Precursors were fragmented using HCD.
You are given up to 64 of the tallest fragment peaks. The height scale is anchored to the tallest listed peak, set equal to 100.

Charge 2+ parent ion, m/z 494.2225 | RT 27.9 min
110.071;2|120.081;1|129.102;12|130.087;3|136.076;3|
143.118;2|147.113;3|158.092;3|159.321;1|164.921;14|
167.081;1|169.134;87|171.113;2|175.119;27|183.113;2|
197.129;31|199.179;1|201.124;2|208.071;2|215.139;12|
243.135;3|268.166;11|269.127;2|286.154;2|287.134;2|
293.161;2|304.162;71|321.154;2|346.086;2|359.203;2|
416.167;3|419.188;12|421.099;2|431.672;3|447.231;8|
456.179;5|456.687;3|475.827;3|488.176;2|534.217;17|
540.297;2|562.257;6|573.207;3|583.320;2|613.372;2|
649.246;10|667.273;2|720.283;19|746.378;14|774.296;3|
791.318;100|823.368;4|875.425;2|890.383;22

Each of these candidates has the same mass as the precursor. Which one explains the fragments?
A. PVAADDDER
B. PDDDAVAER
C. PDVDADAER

A, which is PVAADDDER. The b and y ion matches total 10 for A, 3 for B and 3 for C.

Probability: 99%
Identified fragments: y1 = 175.12, y2 = 304.16, y3 = 419.19, y4 = 534.22, y5 = 649.25, y6 = 720.28, y7 = 791.32, y8 = 890.38, b2 = 197.13, b3 = 268.17, y1-17 = 158.09, y2-18 = 286.15, y2-17 = 287.13, y7-17 = 774.30, a2 = 169.13, int(VA-28) = 143.12, int(VA) = 171.11, int(DDD) = 346.09